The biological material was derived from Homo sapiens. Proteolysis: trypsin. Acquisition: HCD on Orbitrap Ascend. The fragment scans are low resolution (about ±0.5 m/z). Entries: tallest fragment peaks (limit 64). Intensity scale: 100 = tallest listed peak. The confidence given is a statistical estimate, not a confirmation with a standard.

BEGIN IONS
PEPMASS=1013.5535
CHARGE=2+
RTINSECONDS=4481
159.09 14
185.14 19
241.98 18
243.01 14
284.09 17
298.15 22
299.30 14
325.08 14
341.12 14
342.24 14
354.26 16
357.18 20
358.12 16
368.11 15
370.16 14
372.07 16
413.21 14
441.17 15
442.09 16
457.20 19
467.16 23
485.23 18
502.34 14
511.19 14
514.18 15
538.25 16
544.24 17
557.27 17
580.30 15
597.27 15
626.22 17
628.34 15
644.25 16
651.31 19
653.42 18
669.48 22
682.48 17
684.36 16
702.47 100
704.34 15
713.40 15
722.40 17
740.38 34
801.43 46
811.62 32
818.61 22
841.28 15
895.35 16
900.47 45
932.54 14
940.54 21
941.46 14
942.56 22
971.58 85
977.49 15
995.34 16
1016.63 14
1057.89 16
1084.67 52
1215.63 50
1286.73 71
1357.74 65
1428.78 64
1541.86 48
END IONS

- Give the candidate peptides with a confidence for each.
  DAGAGLLAAAMIAVVPGYISR[Label:13C(6)15N(4)] (confidence 0.99)

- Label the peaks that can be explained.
  a2+: 159.09
y1+: 185.14
b4-NH3+: 298.15
b5-H2O+: 354.26
b5+: 372.07
a6+: 457.20
b6-H2O+: 467.16
b6+: 485.23
b7-H2O+: 580.30
b8-H2O+: 651.31
b8+: 669.48
y6-H2O+: 684.36
y6+: 702.47
b9-H2O+: 722.40
b9+: 740.38
y7+: 801.43
b10+: 811.62
y8+: 900.47
b11+: 942.56
y9+: 971.58
y10+: 1084.67
y11+: 1215.63
y12+: 1286.73
y13+: 1357.74
y14+: 1428.78
y15+: 1541.86

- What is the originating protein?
  Dolichyl-diphosphooligosaccharide--protein glycosyltransferase subunit STT3A (STT3A, P46977), residues 140 to 160.